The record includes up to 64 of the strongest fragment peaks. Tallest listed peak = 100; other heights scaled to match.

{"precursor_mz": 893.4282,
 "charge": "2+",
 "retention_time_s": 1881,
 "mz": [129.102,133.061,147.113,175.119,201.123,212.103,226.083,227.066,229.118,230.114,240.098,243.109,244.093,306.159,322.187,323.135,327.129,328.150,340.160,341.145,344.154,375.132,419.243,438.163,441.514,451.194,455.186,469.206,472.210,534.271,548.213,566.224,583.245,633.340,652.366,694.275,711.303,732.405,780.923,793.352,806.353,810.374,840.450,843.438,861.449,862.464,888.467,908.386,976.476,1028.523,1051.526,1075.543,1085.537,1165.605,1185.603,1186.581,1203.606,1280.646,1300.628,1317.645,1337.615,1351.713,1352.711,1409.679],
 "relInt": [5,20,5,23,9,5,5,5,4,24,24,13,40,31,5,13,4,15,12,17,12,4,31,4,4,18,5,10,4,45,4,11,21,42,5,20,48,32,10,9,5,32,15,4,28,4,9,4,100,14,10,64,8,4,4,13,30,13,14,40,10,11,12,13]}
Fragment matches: y1 = 175.119, y2 = 306.159, y3 = 419.243, y4 = 534.271, y5 = 633.340, y6 = 732.405, y7 = 861.449, y8 = 976.476, y9 = 1075.543, y10 = 1203.606, y11 = 1317.645, b2 = 240.098, b3 = 341.145, b4 = 469.206, b5 = 583.245, b6 = 711.303, b7 = 810.374, y7-H2O = 843.438, y10-NH3 = 1186.581, y11-NH3 = 1300.628, b3-H2O = 323.135, b4-H2O = 451.194, b5-NH3 = 566.224, b6-NH3 = 694.275, b7-NH3 = 793.352, a2 = 212.103, internal-EV-CO = 201.123, internal-EV = 229.118, internal-QT = 230.114, internal-QN = 243.109, internal-TQN = 344.154
Plausible peptides:
#1 [Gln->pyro-Glu]-QQTQNQVDEVVDIMR 99%
Mods: cyclisation to pyroglutamate on the N-terminus | Theoretical neutral mass: 1784.8363 Da | Share of listed intensity explained: 73% | Bonds covered: 13 of 14 | Precursor neutral mass: 1784.842 Da | Order not shown by the fragments: Q1-Q2

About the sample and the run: Material from Homo sapiens was analysed. Sample conditions: run type: fraction series; strain: Hep3B; material: cells; health: hepatocellular carcinoma; method: Q Exactive, data-dependent LC-MS/MS; fraction: fraction 23. The spectra were recorded with HCD fragmentation.